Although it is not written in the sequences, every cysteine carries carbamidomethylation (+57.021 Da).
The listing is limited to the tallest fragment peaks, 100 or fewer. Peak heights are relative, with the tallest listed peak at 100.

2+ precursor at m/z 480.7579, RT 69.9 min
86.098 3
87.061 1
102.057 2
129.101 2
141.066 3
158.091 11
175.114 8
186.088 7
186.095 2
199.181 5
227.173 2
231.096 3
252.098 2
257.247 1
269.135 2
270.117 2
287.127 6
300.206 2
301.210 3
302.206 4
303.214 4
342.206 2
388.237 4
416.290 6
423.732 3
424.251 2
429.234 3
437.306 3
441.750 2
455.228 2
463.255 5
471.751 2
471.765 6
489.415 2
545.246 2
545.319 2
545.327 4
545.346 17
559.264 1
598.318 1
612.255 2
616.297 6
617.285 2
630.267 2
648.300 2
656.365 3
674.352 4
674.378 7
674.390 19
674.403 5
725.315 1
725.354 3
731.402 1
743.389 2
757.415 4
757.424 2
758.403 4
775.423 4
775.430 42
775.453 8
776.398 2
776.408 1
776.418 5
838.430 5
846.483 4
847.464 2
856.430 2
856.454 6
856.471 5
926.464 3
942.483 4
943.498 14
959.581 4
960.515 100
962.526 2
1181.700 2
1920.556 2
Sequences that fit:
1. NATEEIKR, probability 99%
Molecular formula: C39H69N13O15
Intensity explained: 50%
Cleavages seen: 6 of 7
Precursor neutral mass: 959.501 Da
Stretches of unproven order: K7-R8
Assigned peaks:
303.214  y2
416.290  y3
545.346  y4
674.378  y5
775.430  y6
846.483  y7
423.732  y7^2
186.088  b2
656.365  y5-18
757.424  y6-18
758.403  y6-17
158.091  a2
471.751  precursor-18^2
960.515  precursor
86.098  immonium L/I

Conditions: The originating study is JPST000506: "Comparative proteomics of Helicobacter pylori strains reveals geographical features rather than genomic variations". The sample: organism: Helicobacter pylori. The sample was digested using trypsin.